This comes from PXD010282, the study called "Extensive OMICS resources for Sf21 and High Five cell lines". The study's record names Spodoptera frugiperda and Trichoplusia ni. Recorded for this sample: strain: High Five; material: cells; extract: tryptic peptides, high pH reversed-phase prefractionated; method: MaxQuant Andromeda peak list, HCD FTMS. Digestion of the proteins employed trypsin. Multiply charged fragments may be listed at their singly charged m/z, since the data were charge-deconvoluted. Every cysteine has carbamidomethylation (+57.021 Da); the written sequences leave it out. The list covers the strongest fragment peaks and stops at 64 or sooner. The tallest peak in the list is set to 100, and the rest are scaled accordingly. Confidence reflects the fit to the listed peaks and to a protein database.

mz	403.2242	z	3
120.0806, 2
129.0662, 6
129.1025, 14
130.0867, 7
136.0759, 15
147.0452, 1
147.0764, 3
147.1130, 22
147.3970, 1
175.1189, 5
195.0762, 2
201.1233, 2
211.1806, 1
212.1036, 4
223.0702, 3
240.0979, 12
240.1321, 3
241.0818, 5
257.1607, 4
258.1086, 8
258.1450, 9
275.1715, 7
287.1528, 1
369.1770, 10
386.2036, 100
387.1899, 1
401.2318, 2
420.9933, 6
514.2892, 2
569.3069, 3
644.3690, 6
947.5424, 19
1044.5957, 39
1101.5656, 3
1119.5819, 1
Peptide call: YPFRPSVSVR
Confidence in the match: 90%
Theoretical neutral mass: 1206.6509 Da | Intensity explained: 28% | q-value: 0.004 | From protein: 39S ribosomal protein L37, mitochondrial (LOC113504867, A0A7E5WS78) | Location: 271-280 | Protein's organism: Trichoplusia ni
Peak assignments: 120.08 is imm F; 136.08 is imm Y; 175.12 is y1+; 257.16 is y2-NH3+; 401.23 is int PFR; 514.29 is y9-NH3++; 644.37 is y6+; 947.54 is y8+; 1044.60 is y9+